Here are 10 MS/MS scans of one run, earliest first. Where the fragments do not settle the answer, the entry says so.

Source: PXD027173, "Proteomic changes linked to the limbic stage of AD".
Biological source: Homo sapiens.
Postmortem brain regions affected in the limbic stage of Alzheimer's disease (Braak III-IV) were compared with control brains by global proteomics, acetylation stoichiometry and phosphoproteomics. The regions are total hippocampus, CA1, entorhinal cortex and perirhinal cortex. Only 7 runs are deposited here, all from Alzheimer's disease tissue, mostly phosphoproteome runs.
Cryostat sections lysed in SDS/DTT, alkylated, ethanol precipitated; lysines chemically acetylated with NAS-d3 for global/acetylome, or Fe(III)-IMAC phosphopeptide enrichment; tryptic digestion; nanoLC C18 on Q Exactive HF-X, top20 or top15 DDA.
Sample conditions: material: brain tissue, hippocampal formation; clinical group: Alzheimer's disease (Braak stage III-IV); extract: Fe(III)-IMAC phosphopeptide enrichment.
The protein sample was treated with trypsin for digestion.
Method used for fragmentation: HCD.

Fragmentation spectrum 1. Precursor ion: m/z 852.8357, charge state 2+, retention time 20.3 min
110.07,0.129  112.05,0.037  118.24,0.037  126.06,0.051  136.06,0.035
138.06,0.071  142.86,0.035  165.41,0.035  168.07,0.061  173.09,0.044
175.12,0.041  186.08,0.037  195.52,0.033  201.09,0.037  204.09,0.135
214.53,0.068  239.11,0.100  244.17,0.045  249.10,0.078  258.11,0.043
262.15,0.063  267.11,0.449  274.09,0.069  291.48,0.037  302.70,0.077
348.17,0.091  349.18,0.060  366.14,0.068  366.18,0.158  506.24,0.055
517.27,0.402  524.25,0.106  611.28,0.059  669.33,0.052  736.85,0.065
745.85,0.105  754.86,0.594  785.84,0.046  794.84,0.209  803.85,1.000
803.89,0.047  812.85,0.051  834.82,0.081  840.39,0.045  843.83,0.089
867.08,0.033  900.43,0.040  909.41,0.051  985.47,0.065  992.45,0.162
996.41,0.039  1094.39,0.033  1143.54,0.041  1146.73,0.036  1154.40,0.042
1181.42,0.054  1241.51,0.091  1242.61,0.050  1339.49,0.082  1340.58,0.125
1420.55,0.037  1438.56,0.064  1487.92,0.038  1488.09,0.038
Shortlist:
  HEVSASTQS(+79.97)T(+79.97)PASSR (confidence 0.95)
Bonds covered: 9 of 14 | Protein match: Spectrin beta chain, non-erythrocytic 1 (SPTBN1, Q01082) | Organism: Homo sapiens | Residues whose order the peaks leave open: H1-E2, S4-A5, T7-Q8, S9-T10, P11-A12
Labelled peaks:
803.85 → p-H3PO4²⁺
267.11 → b2
517.27 → y5
366.18 → b3
110.07 → H immonium
1340.58 → y13-H3PO4
524.25 → b5
239.11 → a2
1241.51 → y12-H3PO4
348.17 → b3-H2O
843.83 → p-H2O²⁺
1339.49 → y12
249.10 → b2-H2O
1438.56 → y13
262.15 → y2
349.18 → y3
611.28 → b6
506.24 → b5-H2O
1181.42 → y10
909.41 → b9-H3PO4
840.39 → b8
175.12 → y1
996.41 → y9-H3PO4
1420.55 → y13-H2O
1094.39 → y9

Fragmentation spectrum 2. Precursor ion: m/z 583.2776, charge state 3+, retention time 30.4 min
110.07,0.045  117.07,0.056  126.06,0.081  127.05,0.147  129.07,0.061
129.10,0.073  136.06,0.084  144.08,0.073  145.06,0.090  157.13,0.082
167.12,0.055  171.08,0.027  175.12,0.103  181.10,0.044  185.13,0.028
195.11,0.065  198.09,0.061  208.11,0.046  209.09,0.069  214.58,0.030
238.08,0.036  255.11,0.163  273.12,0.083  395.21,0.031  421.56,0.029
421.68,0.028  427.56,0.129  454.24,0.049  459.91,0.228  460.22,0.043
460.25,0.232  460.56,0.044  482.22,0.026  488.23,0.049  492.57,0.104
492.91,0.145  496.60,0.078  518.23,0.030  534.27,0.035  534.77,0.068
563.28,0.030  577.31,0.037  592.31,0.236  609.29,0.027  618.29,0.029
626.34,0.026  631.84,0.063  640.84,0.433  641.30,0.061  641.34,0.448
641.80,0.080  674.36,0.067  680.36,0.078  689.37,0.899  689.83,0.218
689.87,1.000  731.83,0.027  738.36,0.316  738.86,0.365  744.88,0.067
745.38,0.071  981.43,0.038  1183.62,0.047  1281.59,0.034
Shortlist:
  GSQPPPAAESQS(+79.97)SLRR (confidence 0.35)
  GSQPPPAAESQSS(+79.97)LRR (confidence 0.35)
  GSQPPPAAES(+79.97)QSSLRR (confidence 0.20)
Positional isomers that this scan does not fully resolve.
Protein match: Band 4.1-like protein 2 (EPB41L2, O43491) | Organism: Homo sapiens
Labelled peaks for the first candidate:
689.87 → y13-H3PO4²⁺ iso1
689.37 → y13-H3PO4²⁺
641.34 → y12-H3PO4²⁺ iso1
640.84 → y12-H3PO4²⁺
738.86 → y13²⁺ iso1
738.36 → y13²⁺
592.31 → y11-H3PO4²⁺
689.83 → y12²⁺
255.11 → b3-H2O
127.05 → b2-H2O
492.91 → y13³⁺ iso1
492.57 → y13³⁺
175.12 → y1
145.06 → b2
273.12 → b3
641.80 → y11²⁺ iso1
641.30 → y11²⁺
117.07 → a2
1183.62 → y11-H3PO4
1281.59 → y11
563.28 → internal PPPAAE
618.29 → b7-NH3

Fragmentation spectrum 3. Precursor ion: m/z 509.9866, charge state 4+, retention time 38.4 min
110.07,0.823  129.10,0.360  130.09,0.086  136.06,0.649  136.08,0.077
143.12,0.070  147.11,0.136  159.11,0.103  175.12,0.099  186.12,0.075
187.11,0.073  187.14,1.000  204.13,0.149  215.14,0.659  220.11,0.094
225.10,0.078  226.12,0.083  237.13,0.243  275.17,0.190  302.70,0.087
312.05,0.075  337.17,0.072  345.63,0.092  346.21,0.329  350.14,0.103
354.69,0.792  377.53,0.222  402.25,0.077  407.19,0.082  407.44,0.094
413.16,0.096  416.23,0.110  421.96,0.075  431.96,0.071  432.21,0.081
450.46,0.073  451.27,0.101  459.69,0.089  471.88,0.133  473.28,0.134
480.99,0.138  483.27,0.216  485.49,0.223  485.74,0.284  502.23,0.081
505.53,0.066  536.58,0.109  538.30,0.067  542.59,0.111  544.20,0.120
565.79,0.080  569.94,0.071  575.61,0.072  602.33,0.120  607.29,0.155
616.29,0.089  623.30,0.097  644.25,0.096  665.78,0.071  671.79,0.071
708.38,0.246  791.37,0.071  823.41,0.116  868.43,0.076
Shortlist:
  TLVHSS(+79.97)SDGHIDPQHAAGK (confidence 0.50)
  TLVHSSS(+79.97)DGHIDPQHAAGK (confidence 0.35)
  TLVHS(+79.97)SSDGHIDPQHAAGK (confidence 0.10)
Positional isomers that this scan does not fully resolve.
Protein match: TGF-beta-activated kinase 1 and MAP3K7-binding protein 3 (TAB3, Q8N5C8) | Organism: Homo sapiens
Labelled peaks for the first candidate:
187.14 → a2
110.07 → H immonium
354.69 → y7²⁺
215.14 → b2
129.10 → y1-H2O
346.21 → y4
485.74 → p-H3PO4⁴⁺ iso1
708.38 → y7
237.13 → internal VH
485.49 → p-H3PO4⁴⁺
377.53 → y11³⁺
483.27 → y5
275.17 → y3
204.13 → y2
147.11 → y1
823.41 → y8
451.27 → b4
623.30 → y12²⁺
616.29 → b12-H3PO4²⁺
130.09 → y1-NH3
226.12 → internal PQ
502.23 → b10-H3PO4²⁺
565.79 → y11²⁺
225.10 → internal HS
186.12 → y2-H2O
187.11 → y2-NH3
538.30 → b5

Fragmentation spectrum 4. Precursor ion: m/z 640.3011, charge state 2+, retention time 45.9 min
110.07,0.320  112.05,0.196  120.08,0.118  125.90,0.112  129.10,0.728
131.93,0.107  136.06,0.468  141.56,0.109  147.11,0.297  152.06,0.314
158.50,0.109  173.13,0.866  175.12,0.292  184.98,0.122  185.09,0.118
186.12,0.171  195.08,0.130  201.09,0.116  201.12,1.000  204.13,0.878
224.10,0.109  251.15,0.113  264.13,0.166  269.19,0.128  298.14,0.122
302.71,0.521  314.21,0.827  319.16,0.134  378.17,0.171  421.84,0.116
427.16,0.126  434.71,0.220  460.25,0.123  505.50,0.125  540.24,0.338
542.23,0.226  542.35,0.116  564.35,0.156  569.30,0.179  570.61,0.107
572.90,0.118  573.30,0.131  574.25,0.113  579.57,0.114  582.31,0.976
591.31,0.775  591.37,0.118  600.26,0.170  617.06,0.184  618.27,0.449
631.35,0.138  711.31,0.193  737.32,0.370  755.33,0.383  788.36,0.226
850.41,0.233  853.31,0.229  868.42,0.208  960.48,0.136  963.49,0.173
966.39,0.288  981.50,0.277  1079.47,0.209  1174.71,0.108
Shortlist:
  SIIIHT(+79.97)SEDGK (confidence 0.60)
  SIIIHTS(+79.97)EDGK (confidence 0.40)
Positional isomers that this scan does not fully resolve.
Protein match: Cannabinoid receptor 1 (CNR1, P21554) | Organism: Homo sapiens
Labelled peaks for the first candidate:
201.12 → b2
204.13 → y2
173.13 → a2
314.21 → b3
591.31 → p-H3PO4²⁺
129.10 → y1-H2O
618.27 → y6-H3PO4
755.33 → y7-H3PO4
540.24 → y9²⁺
110.07 → H immonium
147.11 → y1
966.39 → y8
981.50 → y9-H3PO4
853.31 → y7
434.71 → y8-H3PO4²⁺
1079.47 → y9
868.42 → y8-H3PO4
186.12 → y2-H2O
378.17 → y7-H3PO4²⁺
564.35 → b5
319.16 → y3
427.16 → y7²⁺
251.15 → internal IH

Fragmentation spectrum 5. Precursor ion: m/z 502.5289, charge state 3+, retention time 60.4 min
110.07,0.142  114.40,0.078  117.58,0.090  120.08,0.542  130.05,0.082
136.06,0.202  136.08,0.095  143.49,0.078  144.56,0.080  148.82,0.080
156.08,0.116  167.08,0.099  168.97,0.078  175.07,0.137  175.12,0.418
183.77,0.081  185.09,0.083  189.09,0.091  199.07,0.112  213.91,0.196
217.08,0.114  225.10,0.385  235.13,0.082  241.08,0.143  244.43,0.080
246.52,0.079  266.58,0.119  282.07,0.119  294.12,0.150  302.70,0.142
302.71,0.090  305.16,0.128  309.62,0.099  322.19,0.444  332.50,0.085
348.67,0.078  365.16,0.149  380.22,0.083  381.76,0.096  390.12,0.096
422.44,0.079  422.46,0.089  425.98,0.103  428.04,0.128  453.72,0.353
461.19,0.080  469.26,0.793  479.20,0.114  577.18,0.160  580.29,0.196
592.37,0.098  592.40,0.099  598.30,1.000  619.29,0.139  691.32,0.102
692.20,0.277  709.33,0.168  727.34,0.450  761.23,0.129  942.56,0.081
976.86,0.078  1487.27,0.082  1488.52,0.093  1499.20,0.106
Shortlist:
  SHS(+79.97)ANDSEEFFR (confidence 0.98)
Bonds covered: 8 of 11 | Protein match: Uncharacterized protein KIAA0930 (KIAA0930, Q6ICG6) | Organism: Homo sapiens | Residues whose order the peaks leave open: S1-H2, S3-N5
Labelled peaks:
598.30 → y4
469.26 → y3
120.08 → F immonium
727.34 → y5
322.19 → y2
175.12 → y1
225.10 → b2
692.20 → b6
580.29 → y4-H2O
709.33 → y5-H2O
577.18 → b5
294.12 → b3-H3PO4
365.16 → b4-H3PO4
110.07 → H immonium
761.23 → b7-H2O
305.16 → y2-NH3
217.08 → internal SE
479.20 → b5-H3PO4
199.07 → internal SE-H2O
390.12 → b7²⁺
189.09 → internal SE-CO
235.13 → y3²⁺

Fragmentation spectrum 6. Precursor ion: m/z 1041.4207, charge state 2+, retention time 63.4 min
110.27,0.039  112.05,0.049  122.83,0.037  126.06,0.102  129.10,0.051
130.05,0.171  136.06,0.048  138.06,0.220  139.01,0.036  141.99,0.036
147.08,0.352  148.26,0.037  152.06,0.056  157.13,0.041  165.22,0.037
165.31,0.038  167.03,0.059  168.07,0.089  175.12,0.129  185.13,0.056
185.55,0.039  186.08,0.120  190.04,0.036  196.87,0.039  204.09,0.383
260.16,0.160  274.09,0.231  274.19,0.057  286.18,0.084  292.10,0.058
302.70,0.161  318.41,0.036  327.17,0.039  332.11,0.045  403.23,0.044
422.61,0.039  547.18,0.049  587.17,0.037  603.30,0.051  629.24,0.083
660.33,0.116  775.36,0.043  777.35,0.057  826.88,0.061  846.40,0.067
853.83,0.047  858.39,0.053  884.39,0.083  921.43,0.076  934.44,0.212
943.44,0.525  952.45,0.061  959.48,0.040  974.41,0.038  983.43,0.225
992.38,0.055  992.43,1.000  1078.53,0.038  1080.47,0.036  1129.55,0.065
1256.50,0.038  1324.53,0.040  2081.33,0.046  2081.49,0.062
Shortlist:
  TDDVS(+79.97)EKTS(+79.97)LADQEEVR (confidence 0.95)
Bonds covered: 8 of 16 | Protein match: Phospholipid-transporting ATPase IA (ATP8A1, Q9Y2Q0) | Organism: Homo sapiens | Residues whose order the peaks leave open: T1-D3, V4-S9, Q13-E14
Labelled peaks:
992.43 → p-H3PO4²⁺
175.12 → y1
660.33 → y5
629.24 → b6-H3PO4
884.39 → y15-H3PO4²⁺
846.40 → y7
1129.55 → y10-H3PO4
826.88 → y14-H3PO4²⁺
777.35 → y13-H3PO4²⁺
274.19 → y2
858.39 → b8-H3PO4
332.11 → b3
403.23 → y3
775.36 → y6
1324.53 → b12-H3PO4
959.48 → y8

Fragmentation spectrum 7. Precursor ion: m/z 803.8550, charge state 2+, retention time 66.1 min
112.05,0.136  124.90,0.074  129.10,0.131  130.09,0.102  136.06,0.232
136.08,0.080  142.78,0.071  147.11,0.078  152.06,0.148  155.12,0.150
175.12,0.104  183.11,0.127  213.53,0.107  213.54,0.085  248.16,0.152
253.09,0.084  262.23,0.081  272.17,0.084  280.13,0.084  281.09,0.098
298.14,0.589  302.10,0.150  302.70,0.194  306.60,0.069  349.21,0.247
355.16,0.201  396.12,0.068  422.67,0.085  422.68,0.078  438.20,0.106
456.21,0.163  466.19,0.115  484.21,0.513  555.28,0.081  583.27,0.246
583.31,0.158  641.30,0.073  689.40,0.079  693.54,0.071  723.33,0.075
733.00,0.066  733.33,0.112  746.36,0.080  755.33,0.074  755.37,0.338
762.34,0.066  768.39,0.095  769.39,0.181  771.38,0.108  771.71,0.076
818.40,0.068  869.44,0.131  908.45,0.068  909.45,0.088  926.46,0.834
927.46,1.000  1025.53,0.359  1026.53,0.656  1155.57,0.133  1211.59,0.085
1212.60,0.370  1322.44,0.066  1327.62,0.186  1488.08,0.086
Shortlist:
  S(+79.97)LDGEVGTGQYATTK (confidence 0.99)
Bonds covered: 10 of 14 | Protein match: Band 4.1-like protein 3 (EPB41L3, Q9Y2J2) | Organism: Homo sapiens | Residues whose order the peaks leave open: S1-L2, G4-E5, G9-Q10, Y11-A12
Labelled peaks:
926.46 → y9
298.14 → b3-H3PO4
484.21 → b5-H3PO4
1025.53 → y10
349.21 → y3
583.27 → b6-H3PO4
355.16 → b4-H3PO4
583.31 → y5
248.16 → y2
302.10 → internal DGE
129.10 → y1-H2O
869.44 → y8
183.11 → b2-H3PO4
130.09 → y1-NH3
281.09 → b2
768.39 → y7
1211.59 → y12
253.09 → a2
136.08 → Y immonium
147.11 → y1
908.45 → y9-H2O
396.12 → b3

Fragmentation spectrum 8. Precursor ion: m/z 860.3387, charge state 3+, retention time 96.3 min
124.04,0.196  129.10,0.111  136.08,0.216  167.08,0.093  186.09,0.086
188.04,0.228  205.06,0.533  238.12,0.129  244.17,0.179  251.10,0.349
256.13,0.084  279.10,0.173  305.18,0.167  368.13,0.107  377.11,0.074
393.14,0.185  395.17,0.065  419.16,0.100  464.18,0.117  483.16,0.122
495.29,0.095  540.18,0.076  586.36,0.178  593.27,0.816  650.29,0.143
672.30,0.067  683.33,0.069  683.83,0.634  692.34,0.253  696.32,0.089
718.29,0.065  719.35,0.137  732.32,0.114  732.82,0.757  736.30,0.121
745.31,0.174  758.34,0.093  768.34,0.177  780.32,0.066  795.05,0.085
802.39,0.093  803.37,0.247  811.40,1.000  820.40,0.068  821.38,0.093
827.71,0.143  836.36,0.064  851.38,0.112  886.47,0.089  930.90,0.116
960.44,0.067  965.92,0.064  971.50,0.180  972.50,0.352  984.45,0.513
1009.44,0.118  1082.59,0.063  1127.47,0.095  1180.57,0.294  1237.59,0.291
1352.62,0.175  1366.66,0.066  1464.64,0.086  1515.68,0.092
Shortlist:
  DYNASASTIS(+79.97)PPSS(+79.97)MEEDKFSR (confidence 0.35)
  DYNASASTIS(+79.97)PPS(+79.97)SMEEDKFSR (confidence 0.25)
  DYNASASTIS(+79.97)PPSSMEEDKFS(+79.97)R (confidence 0.20)
Positional isomers that this scan does not fully resolve.
Protein match: Microtubule-associated protein 1B (MAP1B, P46821) | Organism: Homo sapiens
Labelled peaks for the first candidate:
251.10 → a2
136.08 → Y immonium
393.14 → b3
745.31 → y12²⁺
279.10 → b2
736.30 → y12-H2O²⁺
1009.44 → y18-H3PO4²⁺
464.18 → b4
696.32 → y12-H3PO4²⁺
965.92 → y17-H3PO4²⁺
836.36 → y14-H3PO4²⁺

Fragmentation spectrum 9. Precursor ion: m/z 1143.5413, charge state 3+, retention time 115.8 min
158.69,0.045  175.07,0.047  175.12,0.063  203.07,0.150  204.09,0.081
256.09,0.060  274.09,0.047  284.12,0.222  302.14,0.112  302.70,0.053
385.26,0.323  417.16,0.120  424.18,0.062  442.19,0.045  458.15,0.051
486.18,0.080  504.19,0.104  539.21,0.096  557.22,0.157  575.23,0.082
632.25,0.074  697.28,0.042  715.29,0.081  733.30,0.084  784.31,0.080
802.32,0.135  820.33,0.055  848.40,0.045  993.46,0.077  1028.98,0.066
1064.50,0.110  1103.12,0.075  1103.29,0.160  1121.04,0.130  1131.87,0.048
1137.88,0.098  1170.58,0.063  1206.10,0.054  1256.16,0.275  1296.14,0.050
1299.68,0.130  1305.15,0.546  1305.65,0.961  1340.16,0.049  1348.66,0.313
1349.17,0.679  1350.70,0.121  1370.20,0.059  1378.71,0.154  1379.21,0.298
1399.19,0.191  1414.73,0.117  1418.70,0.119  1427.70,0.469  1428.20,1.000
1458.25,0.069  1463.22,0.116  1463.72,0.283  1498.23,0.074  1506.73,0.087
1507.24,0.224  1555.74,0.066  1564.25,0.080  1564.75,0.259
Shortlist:
  DSVDSAGTSPTAVLAAGEEVGAGGGPGGGRPGAGT(+79.97)PLR (confidence 0.90)
Bonds covered: 17 of 37 | Protein match: Tumor protein p63-regulated gene 1-like protein (TPRG1L, Q5T0D9) | Organism: Homo sapiens | Residues whose order the peaks leave open: D1-S2, P10-T11, G17-R30, P31-T35, P36-L37
Labelled peaks:
1428.20 → y32²⁺ iso1
1305.65 → y29²⁺ iso1
1349.17 → y30²⁺ iso1
1305.15 → y29²⁺
1427.70 → y32²⁺
385.26 → y3
1348.66 → y30²⁺
1379.21 → y32-H3PO4²⁺ iso1
1463.72 → y33²⁺ iso1
1256.16 → y29-H3PO4²⁺
1564.75 → y35²⁺ iso1
1507.24 → y34²⁺ iso1
284.12 → b3-H2O
1399.19 → y31²⁺
557.22 → b6-H2O
1378.71 → y32-H3PO4²⁺
203.07 → b2
802.32 → b9-H2O
1121.04 → y25²⁺
1299.68 → y30-H3PO4²⁺
417.16 → b4
1418.70 → y32-H2O²⁺
1463.22 → y33²⁺
302.14 → b3
1064.50 → y24²⁺
504.19 → b5
1137.88 → p-NH3³⁺
1506.73 → y34²⁺
733.30 → b8
575.23 → b6
715.29 → b8-H2O
1564.25 → y35²⁺
486.18 → b5-H2O
993.46 → y22²⁺
1498.23 → y34-NH3²⁺
632.25 → b7
1028.98 → y23²⁺
1555.74 → y35-NH3²⁺
175.12 → y1
1170.58 → y26²⁺
820.33 → b9
1206.10 → y27²⁺
1296.14 → y29-H2O²⁺
1340.16 → y30-NH3²⁺
175.07 → a2
848.40 → y8

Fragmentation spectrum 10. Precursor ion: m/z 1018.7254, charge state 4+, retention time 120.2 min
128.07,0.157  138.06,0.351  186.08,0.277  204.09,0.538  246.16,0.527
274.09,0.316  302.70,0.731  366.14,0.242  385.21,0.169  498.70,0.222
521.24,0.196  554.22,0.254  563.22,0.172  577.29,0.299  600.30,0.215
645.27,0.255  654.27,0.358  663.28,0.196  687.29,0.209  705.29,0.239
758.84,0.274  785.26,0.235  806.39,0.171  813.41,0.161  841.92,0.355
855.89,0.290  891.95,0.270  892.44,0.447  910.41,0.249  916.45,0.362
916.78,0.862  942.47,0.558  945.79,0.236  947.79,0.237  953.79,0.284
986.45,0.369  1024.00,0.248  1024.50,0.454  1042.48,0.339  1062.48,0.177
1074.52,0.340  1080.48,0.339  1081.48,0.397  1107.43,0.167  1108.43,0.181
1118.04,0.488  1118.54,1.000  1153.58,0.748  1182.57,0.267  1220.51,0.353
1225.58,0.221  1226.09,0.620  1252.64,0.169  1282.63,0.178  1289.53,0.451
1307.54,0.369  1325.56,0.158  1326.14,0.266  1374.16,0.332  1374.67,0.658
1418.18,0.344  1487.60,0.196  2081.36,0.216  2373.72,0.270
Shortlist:
  EPSGNHT(+79.97)PPQLSPSLSQSTYTTGGSLDVPHIIM(+15.99)QGDAR (confidence 0.45)
  EPS(+79.97)GNHTPPQLSPSLSQSTYTTGGSLDVPHIIM(+15.99)QGDAR (confidence 0.45)
Positional isomers that this scan does not fully resolve.
Protein match: Ankyrin repeat and sterile alpha motif domain-containing protein 1B (ANKS1B, Q7Z6G8) | Organism: Homo sapiens
Labelled peaks for the first candidate:
1118.54 → y21²⁺ iso1
916.78 → y26³⁺ iso1
1153.58 → y10
1374.67 → y26²⁺ iso1
1226.09 → y23²⁺ iso1
942.47 → y18²⁺
246.16 → y2
1118.04 → y21²⁺
1024.50 → y19²⁺ iso1
892.44 → y17²⁺ iso1
1307.54 → b12-H2O
916.45 → y26³⁺
654.27 → b12-H2O²⁺
1220.51 → b11-H2O
1074.52 → y20²⁺
1374.16 → y26²⁺
577.29 → y10²⁺
891.95 → y17²⁺
554.22 → b10-H2O²⁺
910.41 → b17-H2O²⁺
1024.00 → y19²⁺
705.29 → b7-H3PO4
785.26 → b7-H2O
1225.58 → y23²⁺
600.30 → internal PSLSQS
663.28 → b12²⁺
1108.43 → b10-H2O iso1
563.22 → b10²⁺
806.39 → y7
385.21 → internal LSPS
1252.64 → y11
1107.43 → b10-H2O
1325.56 → b12